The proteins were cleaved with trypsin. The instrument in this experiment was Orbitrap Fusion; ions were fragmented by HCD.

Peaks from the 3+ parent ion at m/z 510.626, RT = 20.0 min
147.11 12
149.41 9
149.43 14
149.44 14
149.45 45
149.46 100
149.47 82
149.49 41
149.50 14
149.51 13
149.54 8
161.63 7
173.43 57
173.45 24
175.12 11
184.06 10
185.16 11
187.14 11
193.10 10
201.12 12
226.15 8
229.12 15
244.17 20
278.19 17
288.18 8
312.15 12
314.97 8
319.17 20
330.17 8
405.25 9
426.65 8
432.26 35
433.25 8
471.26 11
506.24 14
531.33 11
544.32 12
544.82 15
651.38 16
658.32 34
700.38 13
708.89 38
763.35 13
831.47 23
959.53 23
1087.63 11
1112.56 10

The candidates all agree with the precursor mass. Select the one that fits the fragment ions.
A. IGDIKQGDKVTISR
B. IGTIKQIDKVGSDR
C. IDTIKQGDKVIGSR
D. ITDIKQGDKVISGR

The peptide is IDTIKQGDKVIGSR (C). Count of matched b and y ions: 3 for A, 2 for B, 12 for C and 10 for D.

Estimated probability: 0.99
Labelled peaks: y1 175.12; a2 201.12; b2 229.12; b3-H2O 312.15; y3 319.17; b3 330.17; y4 432.26; y9-H2O++ 471.26; y5 531.33; y10++ 544.32; y10++ 13C 544.82; y12++ 651.38; y13-NH3++ 700.38; y13++ 708.89; y8 831.47; y9 959.53; y10 1087.63